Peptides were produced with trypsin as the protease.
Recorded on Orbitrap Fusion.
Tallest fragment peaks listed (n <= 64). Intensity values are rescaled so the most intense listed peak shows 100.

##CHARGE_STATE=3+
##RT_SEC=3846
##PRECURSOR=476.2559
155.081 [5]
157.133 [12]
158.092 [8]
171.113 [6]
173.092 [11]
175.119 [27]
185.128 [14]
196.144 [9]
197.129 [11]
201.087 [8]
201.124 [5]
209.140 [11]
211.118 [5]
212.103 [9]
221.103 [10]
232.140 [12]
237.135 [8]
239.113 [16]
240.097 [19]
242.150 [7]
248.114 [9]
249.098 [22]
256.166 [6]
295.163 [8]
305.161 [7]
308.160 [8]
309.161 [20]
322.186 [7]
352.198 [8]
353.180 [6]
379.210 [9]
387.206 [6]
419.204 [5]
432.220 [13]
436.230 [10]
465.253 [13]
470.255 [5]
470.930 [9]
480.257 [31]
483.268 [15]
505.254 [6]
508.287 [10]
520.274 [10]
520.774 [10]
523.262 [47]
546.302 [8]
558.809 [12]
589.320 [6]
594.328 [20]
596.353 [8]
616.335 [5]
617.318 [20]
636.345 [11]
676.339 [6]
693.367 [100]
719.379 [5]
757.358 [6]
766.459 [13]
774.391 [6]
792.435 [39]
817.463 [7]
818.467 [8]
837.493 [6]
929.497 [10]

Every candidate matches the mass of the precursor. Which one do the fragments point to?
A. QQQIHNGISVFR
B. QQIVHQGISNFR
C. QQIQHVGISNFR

C.

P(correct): 99%
Peak labels:
175.119 → y1
322.186 → y2
436.230 → y3
523.262 → y4
636.345 → y5
693.367 → y6
792.435 → y7
929.497 → y8
465.253 → y8 2+
158.092 → y1-NH3
305.161 → y2-NH3
419.204 → y3-NH3
505.254 → y4-H2O
676.339 → y6-NH3
520.274 → y9-H2O 2+
239.113 → b2-H2O
240.097 → b2-NH3
352.198 → b3-H2O
353.180 → b3-NH3
480.257 → b4-H2O
617.318 → b5-H2O
309.161 → b5-H2O 2+
774.391 → b7-NH3
387.206 → b7-H2O 2+
470.255 → precursor-H2O 3+
171.113 → int. GI
201.124 → int. IS
209.140 → int. HV-CO
237.135 → int. HV
242.150 → int. QI
379.210 → int. IQH
520.774 → y9-H2O 2+ 13C